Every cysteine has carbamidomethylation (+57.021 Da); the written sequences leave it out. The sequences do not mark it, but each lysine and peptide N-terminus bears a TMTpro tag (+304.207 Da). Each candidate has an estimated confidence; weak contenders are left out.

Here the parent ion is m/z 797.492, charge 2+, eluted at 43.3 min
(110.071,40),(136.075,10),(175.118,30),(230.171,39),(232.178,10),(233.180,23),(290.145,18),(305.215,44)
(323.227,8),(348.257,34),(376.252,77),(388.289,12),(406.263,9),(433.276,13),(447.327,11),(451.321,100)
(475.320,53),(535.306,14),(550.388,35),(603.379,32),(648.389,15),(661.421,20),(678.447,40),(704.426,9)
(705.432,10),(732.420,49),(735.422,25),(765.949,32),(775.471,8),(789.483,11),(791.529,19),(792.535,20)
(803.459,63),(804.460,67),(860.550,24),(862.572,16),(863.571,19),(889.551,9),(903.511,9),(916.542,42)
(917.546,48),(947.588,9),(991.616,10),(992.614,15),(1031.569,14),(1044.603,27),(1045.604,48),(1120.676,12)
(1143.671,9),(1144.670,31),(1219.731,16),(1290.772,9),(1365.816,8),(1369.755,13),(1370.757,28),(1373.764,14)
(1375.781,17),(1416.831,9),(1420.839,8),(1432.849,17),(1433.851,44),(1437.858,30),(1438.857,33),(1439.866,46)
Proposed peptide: AVQEAIQVK
Estimated confidence: firm, 99%
Mods: only the fixed ones
Explained intensity: 45%
Backbone bonds with an ion: 8 of 8
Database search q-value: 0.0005
From protein: Serine/threonine-protein kinase SMG1 (SMG1, Q96Q15)
Protein positions: 2548-2556
Taxon: Homo sapiens
Order not fixed by the main ion series: none
Annotated peaks:
y1 +K: 451.32
y2 +V: 550.39
y3 +Q: 678.45
y4 +I: 791.53
y5 +A: 862.57
y6 +E: 991.62
b1 +A: 376.25
b2 +V: 475.32
b3 +Q: 603.38
b4 +E: 732.42
b5 +A: 803.46
b6 +I: 916.54
b7 +Q: 1044.60
b8 +V: 1143.67
y3-NH3: 661.42
a1: 348.26
a2: 447.33
a4: 704.43
tag ion: 305.22
b6 iso1: 917.55

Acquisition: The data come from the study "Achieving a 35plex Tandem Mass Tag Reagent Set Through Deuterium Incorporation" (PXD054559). The biological material was derived from Homo sapiens. Cell lysis in 8 M urea/EPPS, reduction (TCEP), alkylation (iodoacetamide), chloroform-methanol precipitation, Lys-C/trypsin digestion, TMTpro/TMTproD labelling with bridge channel, pooling, Sep-Pak desalting; Orbitrap Exploris 480 / Eclipse LC-MS/MS. Conditions of this sample: material: cells. Proteolysis was carried out with trypsin. Acquired with HCD fragmentation.